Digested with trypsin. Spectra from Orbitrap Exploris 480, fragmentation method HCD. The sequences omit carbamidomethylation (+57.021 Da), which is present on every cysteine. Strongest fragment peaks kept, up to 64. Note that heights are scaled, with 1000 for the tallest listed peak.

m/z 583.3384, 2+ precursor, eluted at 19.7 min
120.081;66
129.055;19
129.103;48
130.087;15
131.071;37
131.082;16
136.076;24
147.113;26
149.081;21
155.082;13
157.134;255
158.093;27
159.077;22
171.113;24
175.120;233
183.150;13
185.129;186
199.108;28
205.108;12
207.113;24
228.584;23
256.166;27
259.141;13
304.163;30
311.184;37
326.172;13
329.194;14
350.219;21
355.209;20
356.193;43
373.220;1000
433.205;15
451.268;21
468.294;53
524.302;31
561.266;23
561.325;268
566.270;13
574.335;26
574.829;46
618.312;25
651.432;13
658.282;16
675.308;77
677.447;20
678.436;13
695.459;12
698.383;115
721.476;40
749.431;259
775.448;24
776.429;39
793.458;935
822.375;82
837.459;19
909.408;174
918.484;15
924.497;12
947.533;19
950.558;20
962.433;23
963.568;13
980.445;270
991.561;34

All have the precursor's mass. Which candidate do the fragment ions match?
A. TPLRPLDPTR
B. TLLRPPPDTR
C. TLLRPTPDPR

The answer is A.

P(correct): 99%
What each peak is: 373.22 (y3); 793.46 (b7); 175.12 (y1); 698.38 (y6); 468.29 (b4); 574.83 (precursor-17^2+); 356.19 (y3-17); 776.43 (b7-17); 991.56 (b9); 524.30 (y9-17^2+); 199.11 (b2); 158.09 (y1-17); 574.34 (precursor-18^2+); 171.11 (a2); 775.45 (b7-18); 451.27 (b4-17); 355.21 (y3-18); 837.46 (y7-17); 259.14 (y2-17); 963.57 (a9); 678.44 (b6); 326.17 (internal PLD)
Another precursor seems to contribute: ALASFNQEER, charge 2, m/z 582.79; its peaks: 185.13 (b2); 256.17 (b3); 304.16 (y2); 433.21 (y3); 561.27 (y4); 675.31 (y5); 822.38 (y6); 909.41 (y7); 980.45 (y8)